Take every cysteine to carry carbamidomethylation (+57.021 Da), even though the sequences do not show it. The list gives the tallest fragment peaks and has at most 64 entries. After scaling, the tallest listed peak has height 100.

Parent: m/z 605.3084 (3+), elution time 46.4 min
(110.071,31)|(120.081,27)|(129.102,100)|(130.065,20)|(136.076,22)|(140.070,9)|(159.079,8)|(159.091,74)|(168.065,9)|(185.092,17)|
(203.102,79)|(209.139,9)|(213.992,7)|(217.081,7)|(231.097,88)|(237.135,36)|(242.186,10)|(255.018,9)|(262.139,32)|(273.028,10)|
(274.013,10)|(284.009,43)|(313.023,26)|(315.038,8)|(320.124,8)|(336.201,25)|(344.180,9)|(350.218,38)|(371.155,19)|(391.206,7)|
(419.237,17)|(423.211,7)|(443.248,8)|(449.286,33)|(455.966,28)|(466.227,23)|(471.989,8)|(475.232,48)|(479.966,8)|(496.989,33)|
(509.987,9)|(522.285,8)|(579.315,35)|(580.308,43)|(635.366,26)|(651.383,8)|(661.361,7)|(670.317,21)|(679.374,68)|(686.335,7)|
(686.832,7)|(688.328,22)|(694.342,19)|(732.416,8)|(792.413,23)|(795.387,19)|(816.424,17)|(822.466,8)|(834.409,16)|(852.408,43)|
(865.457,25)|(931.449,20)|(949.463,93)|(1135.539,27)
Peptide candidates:
  TEIVHVWPGTDGFLKD [very strong, 99%]
Modified residues: none
Error: -0.7 ppm
Matched intensity: 67%
From protein: Zinc finger FYVE domain-containing protein 1 (ZFYVE1, Q9HBF4)
Residues: 537-552
Fragment matches:
(110.071,31) [Imm-H]|(120.081,27) [Imm-F]|(129.102,100) [n/a]|(130.065,20) [n/a]|(136.076,22) [n/a]|(140.070,9) [n/a]|(159.079,8) [n/a]|(159.091,74) [Imm-W]|(168.065,9) [n/a]|(185.092,17) [n/a]|
(203.102,79) [a2]|(209.139,9) [int(VH-CO)]|(213.992,7) [n/a]|(217.081,7) [int(TD)]|(231.097,88) [b2]|(237.135,36) [int(VH)]|(242.186,10) [int(LK)]|(255.018,9) [n/a]|(262.139,32) [y2]|(273.028,10) [n/a]|
(274.013,10) [n/a]|(284.009,43) [n/a]|(313.023,26) [n/a]|(315.038,8) [n/a]|(320.124,8) [int(DGF)]|(336.201,25) [int(VHV)]|(344.180,9) [b3]|(350.218,38) [int(IVH)]|(371.155,19) [int(PGTD)]|(391.206,7) [n/a]|
(419.237,17) [n/a]|(423.211,7) [int(HVW)]|(443.248,8) [b4]|(449.286,33) [int(IVHV)]|(455.966,28) [n/a]|(466.227,23) [y9-H2O^2]|(471.989,8) [n/a]|(475.232,48) [y9^2]|(479.966,8) [n/a]|(496.989,33) [n/a]|
(509.987,9) [n/a]|(522.285,8) [y4]|(579.315,35) [y5]|(580.308,43) [b5]|(635.366,26) [n/a]|(651.383,8) [a6]|(661.361,7) [b6-H2O]|(670.317,21) [n/a]|(679.374,68) [b6]|(686.335,7) [y12^2]|
(686.832,7) [y12^2 iso1]|(688.328,22) [n/a]|(694.342,19) [y6]|(732.416,8) [n/a]|(792.413,23) [y14^2]|(795.387,19) [y7]|(816.424,17) [n/a]|(822.466,8) [n/a]|(834.409,16) [n/a]|(852.408,43) [y8]|
(865.457,25) [b7]|(931.449,20) [y9-H2O]|(949.463,93) [y9]|(1135.539,27) [y10]

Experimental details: The analysed material came from Homo sapiens. For these spectra the fragmentation method was HCD.